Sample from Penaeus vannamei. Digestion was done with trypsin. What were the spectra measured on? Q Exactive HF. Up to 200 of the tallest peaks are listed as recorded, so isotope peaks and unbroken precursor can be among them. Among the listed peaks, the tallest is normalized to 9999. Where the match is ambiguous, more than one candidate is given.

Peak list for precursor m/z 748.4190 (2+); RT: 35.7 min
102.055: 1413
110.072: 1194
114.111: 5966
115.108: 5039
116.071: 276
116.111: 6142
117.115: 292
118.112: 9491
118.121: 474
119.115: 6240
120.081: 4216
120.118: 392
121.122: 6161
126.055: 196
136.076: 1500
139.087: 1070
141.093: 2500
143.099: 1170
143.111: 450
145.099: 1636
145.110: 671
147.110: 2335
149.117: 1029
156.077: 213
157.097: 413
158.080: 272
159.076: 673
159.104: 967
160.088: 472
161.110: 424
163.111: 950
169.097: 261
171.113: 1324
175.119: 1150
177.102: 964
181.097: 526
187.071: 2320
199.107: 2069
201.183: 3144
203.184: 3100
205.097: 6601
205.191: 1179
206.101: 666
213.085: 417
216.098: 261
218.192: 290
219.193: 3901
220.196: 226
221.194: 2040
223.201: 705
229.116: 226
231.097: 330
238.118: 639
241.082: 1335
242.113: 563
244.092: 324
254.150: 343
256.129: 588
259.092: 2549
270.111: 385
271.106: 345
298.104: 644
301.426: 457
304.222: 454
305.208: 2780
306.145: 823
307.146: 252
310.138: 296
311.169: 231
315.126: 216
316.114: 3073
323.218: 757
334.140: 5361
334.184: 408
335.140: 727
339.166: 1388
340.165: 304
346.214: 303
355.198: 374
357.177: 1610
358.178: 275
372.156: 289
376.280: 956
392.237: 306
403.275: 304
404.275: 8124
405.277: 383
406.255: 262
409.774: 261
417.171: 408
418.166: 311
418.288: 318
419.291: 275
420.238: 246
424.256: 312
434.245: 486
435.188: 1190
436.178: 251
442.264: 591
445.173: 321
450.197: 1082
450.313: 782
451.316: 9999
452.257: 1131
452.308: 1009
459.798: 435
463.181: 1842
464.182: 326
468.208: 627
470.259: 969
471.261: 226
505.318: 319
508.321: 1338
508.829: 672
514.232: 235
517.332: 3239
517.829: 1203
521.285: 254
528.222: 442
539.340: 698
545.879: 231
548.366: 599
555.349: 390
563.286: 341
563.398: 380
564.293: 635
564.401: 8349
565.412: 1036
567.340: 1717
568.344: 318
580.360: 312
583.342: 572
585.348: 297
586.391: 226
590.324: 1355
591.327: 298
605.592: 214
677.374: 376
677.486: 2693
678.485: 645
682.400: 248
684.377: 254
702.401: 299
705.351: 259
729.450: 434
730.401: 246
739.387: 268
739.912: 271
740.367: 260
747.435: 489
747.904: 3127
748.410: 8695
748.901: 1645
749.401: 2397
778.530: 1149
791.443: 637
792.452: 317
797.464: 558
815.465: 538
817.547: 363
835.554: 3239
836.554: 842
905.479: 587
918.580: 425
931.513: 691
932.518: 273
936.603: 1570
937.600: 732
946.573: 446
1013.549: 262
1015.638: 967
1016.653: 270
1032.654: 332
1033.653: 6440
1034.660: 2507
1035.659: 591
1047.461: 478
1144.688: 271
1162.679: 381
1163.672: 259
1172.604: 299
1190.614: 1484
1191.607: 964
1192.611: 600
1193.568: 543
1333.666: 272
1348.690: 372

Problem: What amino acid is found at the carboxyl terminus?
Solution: Lysine, symbol K.

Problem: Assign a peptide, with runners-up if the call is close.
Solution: FGEEPTGTILK[iTRAQ8plex] [almost certain, 99%]

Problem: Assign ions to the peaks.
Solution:
451.316 y1
564.401 y2
677.486 y3
778.530 y4
835.554 y5
936.603 y6
1033.653 y7
517.332 y7++
205.097 b2
334.140 b3
463.181 b4
817.547 y5-H2O
918.580 y6-H2O
459.798 y6-H2O++
1015.638 y7-H2O
508.321 y7-H2O++
1144.688 y8-H2O
445.173 b4-H2O
177.102 a2
306.145 a3
435.188 a4
739.912 prec-NH3++
238.118 int. PTG-H2O
256.129 int. PTG
298.104 int. GEE-H2O
316.114 int. GEE
357.177 int. PTGT
470.259 int. PTGTI
583.342 int. PTGTIL
102.055 E immonium
114.111 reporter ion
115.108 reporter ion
116.111 reporter ion
117.115 reporter ion
118.112 reporter ion
118.121 reporter ion
119.115 reporter ion
120.118 reporter ion
121.122 reporter ion
206.101 b2 isotope
307.146 a3 isotope
335.140 b3 isotope
358.178 int. PTGT isotope
464.182 b4 isotope
471.261 int. PTGTI isotope
517.829 y7++ isotope
678.485 y3 isotope
836.554 y5 isotope
937.600 y6 isotope
1034.660 y7 isotope
1035.659 y7 2nd isotope

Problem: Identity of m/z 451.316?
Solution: Ion y1 is the peak at m/z 451.316: the last residue (K), charge 1+.

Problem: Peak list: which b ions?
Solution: b2, b3 and b4.